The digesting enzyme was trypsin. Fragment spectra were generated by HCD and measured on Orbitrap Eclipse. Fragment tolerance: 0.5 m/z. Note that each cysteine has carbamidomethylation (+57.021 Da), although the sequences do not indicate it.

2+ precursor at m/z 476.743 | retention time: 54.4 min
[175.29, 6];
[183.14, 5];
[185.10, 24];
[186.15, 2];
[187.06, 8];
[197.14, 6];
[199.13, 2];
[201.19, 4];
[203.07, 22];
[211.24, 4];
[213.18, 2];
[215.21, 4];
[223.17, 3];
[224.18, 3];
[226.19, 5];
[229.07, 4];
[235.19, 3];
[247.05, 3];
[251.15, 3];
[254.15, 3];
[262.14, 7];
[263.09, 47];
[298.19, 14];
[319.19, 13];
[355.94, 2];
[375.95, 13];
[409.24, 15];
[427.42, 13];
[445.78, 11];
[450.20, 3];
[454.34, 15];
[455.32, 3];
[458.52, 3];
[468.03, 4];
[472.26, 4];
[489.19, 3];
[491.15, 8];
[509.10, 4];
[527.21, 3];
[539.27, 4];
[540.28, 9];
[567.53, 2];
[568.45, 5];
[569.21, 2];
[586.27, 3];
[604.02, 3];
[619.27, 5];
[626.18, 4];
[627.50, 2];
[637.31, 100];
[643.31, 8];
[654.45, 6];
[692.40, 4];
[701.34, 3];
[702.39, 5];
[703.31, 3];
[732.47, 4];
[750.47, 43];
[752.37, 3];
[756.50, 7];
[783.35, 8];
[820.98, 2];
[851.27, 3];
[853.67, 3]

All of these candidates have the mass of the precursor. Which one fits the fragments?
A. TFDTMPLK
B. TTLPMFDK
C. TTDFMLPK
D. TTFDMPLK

Answer: B
Matched ions (b and y): 1 for A, 9 for B, 4 for C and 4 for D.

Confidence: near certain, 99%
Fragment annotation: 262.14: y2+; 409.24: y3+; 540.28: y4+; 637.31: y5+; 319.19: y5++; 750.47: y6+; 375.95: y6++; 203.07: b2+; 619.27: y5-H2O+; 732.47: y6-H2O+; 185.10: b2-H2O+; 298.19: b3-H2O+